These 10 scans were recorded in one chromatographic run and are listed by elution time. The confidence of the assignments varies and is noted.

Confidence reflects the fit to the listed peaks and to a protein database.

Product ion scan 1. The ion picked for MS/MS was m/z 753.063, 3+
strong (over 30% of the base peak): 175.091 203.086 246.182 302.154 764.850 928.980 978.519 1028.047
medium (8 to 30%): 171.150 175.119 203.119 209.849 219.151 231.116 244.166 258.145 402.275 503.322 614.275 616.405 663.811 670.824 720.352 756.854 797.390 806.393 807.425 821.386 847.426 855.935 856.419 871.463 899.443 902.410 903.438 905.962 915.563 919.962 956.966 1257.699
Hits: no confident match

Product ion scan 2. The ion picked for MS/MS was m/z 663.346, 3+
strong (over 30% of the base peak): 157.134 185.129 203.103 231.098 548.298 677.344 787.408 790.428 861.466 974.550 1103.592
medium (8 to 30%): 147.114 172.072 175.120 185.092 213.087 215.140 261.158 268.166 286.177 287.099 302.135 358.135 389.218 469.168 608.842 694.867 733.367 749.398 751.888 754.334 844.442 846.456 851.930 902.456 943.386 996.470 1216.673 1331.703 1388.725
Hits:
1) ALVEANGDIELAIENMRK selected as M+2 [90%]
Explained peaks: 147.11 [y1], 548.30 [y4], 677.34 [y5], 790.43 [y6], 861.47 [y7], 974.55 [y8], 1103.59 [y9], 1216.67 [y10], 608.84 [y10 2+], 1331.70 [y11], 1388.73 [y12], 694.87 [y12 2+], 751.89 [y13 2+], 787.41 [y14 2+], 851.93 [y15 2+], 185.13 [b2], 844.44 [y7-NH3], 157.13 [a2], 172.07 [NG internal], 287.10 [NGD internal], 358.14 [ANGD internal]

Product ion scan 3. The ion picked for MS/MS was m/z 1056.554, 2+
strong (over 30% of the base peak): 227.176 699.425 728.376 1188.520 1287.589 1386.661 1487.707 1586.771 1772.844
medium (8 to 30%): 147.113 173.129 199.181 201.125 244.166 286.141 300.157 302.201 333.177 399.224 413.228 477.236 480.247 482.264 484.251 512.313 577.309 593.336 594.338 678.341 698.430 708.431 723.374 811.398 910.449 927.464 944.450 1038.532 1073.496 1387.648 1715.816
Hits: not identified

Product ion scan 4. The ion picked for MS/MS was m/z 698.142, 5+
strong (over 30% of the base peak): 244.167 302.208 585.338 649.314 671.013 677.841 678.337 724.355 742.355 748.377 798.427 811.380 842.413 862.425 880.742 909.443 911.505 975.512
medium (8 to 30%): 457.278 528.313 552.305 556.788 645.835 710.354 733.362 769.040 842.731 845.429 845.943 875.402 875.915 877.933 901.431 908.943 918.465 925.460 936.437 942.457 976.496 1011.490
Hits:
1) KTNLAGLMDGYFHHESSIEGGQHLNVNVM(+15.99)NR selected as M+2 [90%]
Explained peaks: 649.31 [y5], 748.38 [y6], 862.43 [y7], 975.51 [y8], 556.79 [y9 2+], 677.84 [y12 2+], 742.36 [y13 2+], 842.41 [y15 2+], 457.28 [b4], 528.31 [b5], 585.34 [b6], 901.43 [b16 2+], 798.43 [y7-CH4SO], 911.51 [y8-CH4SO], 645.84 [y12-CH4SO 2+], 733.36 [y13-H2O 2+], 936.44 [b17-NH3 2+], 678.34 [y12 2+ isotope]

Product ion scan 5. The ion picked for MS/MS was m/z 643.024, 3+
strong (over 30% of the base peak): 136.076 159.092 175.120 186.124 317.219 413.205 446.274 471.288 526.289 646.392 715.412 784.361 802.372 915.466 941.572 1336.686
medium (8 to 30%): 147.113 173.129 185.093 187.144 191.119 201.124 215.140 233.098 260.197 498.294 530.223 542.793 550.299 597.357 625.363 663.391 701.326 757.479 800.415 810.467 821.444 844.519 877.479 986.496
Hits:
1) WKEGD(+14.02)ATLAPSLDLVGKI [25%]
2) WKE(+14.02)GDATLAPSLDLVGKI [10%]
3) anything else [65%]
Localization is not certain.
Explained peaks, assuming the first: 260.20 [y2], 317.22 [y3], 757.48 [y7], 844.52 [y8], 941.57 [y9], 471.29 [y9 2+], 701.33 [b6], 802.37 [b7], 915.47 [b8], 986.50 [b9], 498.29 [y10-NH3 2+], 784.36 [b7-H2O], 413.21 [PSLD internal], 526.29 [PSLDL internal], 159.09 [Imm-W]

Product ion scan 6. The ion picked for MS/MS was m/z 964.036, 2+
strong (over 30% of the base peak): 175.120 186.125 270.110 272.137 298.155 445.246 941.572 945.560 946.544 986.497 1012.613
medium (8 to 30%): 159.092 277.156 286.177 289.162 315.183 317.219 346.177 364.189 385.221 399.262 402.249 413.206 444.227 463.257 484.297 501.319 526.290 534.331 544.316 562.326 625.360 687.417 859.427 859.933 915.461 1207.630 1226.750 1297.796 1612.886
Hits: no peptide assigned

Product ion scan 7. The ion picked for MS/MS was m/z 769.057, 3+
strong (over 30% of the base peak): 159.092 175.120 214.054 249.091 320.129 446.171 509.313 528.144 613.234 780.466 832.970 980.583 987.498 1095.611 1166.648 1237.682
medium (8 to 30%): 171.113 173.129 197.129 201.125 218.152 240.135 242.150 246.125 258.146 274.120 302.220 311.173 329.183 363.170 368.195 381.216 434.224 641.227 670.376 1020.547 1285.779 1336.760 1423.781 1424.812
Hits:
1) TM(+15.99)AC(+47.98)GIAGLSVAADSLSAIKYAK [85%]
2) anything else [15%]
Explained peaks: 218.15 [y2], 381.22 [y3], 509.31 [y4], 780.47 [y7], 980.58 [y9], 1095.61 [y10], 1166.65 [y11], 1237.68 [y12], 1336.76 [y13], 1423.78 [y14], 832.97 [y17 2+], 249.09 [b2], 320.13 [b3], 528.14 [b5], 641.23 [b6], 201.13 [y2-NH3], 613.23 [a6], 171.11 [GI internal], 240.14 [GLS-H2O internal], 242.15 [GIA internal], 258.15 [GLS internal], 329.18 [AGLS internal]

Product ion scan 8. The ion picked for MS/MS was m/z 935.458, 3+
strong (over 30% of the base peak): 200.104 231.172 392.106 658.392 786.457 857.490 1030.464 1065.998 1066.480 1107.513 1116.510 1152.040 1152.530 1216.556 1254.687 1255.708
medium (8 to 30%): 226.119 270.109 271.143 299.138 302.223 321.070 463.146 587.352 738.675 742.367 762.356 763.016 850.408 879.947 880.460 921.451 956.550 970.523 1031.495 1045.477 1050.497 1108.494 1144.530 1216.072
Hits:
1) ASYSMEFLKYDDAPNNVAQAVIEAR selected as M+2 [60%]
2) anything else [40%]
Explained peaks: 587.35 [y5], 658.39 [y6], 786.46 [y7], 857.49 [y8], 956.55 [y9], 1108.49 [b20 2+], 271.14 [AQA internal]

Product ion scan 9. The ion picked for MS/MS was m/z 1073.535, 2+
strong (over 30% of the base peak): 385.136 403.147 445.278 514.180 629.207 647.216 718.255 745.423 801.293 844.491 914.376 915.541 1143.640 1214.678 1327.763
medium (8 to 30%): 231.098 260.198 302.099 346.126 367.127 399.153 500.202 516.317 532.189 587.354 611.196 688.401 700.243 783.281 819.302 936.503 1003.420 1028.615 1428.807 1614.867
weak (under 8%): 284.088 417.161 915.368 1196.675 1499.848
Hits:
1) (+27.99)-SGETEDATIADLAVGTAAGQIK [60%]
2) S(+27.99)GETEDATIADLAVGTAAGQIK [25%]
Localization is not certain.
Explained peaks, assuming the first: 260.20 [y2], 445.28 [y4], 516.32 [y5], 587.35 [y6], 688.40 [y7], 745.42 [y8], 844.49 [y9], 1028.62 [y11], 1143.64 [y12], 1214.68 [y13], 1327.76 [y14], 1428.81 [y15], 1499.85 [y16], 1614.87 [y17], 302.10 [b3], 403.15 [b4], 532.19 [b5], 647.22 [b6], 718.26 [b7], 819.30 [b8], 1003.42 [b10], 1196.68 [y13-H2O], 284.09 [b3-H2O], 385.14 [b4-H2O], 514.18 [b5-H2O], 629.21 [b6-H2O], 700.24 [b7-H2O], 801.29 [b8-H2O], 914.38 [b9-H2O], 231.10 [ET internal], 346.13 [TED internal], 417.16 [GETE internal]

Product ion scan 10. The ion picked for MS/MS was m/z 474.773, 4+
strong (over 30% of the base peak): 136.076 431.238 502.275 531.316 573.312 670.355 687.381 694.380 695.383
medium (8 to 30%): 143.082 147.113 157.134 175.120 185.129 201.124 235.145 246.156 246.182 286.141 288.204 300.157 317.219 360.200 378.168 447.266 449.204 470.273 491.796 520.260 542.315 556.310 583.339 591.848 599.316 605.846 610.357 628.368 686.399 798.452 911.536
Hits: no reliable match

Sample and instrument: Peptides were generated by digestion with trypsin. Recorded with HCD fragmentation (instrument: Q Exactive HF).